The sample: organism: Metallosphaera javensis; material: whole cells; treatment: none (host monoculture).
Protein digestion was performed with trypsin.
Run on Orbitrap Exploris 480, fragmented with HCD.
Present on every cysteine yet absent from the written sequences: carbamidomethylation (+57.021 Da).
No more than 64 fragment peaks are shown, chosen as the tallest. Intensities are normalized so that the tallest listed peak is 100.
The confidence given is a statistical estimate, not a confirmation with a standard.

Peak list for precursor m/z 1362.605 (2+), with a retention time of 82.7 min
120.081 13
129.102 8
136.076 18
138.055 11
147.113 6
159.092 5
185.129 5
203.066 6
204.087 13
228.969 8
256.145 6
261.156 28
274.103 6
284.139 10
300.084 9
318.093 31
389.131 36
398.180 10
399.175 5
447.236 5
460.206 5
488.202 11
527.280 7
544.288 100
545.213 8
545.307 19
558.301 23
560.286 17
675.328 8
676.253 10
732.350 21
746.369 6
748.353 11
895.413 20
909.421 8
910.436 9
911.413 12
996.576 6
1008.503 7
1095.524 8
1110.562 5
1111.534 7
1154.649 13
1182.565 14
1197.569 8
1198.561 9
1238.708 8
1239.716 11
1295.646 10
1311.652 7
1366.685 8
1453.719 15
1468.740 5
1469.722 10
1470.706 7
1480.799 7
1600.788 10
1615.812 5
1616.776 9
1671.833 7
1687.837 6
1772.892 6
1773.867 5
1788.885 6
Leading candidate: DSDAVGMM[Oxidation]ETAFSALSSIYGMPWNK
Confidence in the match: 0.80
Alternatives: DSDAVGM[Oxidation]METAFSALSSIYGMPWNK (0.15)
The site of the modification is ambiguous.
Neutral mass: 2723.195 Da
What each peak is (best match): 147.113: y1 | 261.156: y2 | 447.236: y3 | 544.288: y4 | 675.328: y5 | 732.350: y6 | 895.413: y7 | 1008.503: y8 | 1095.524: y9 | 1182.565: y10 | 1295.646: y11 | 1366.685: y12 | 1453.719: y13 | 1600.788: y14 | 1671.833: y15 | 203.066: b2 | 318.093: b3 | 389.131: b4 | 488.202: b5 | 129.102: y1-H2O | 300.084: b3-H2O | 460.206: a5 | 185.129: internal-AL | 256.145: internal-PW-CO | 274.103: internal-SDA | 284.139: internal-PW | 398.180: internal-PWN | 120.081: imm. F | 136.076: imm. Y | 159.092: imm. W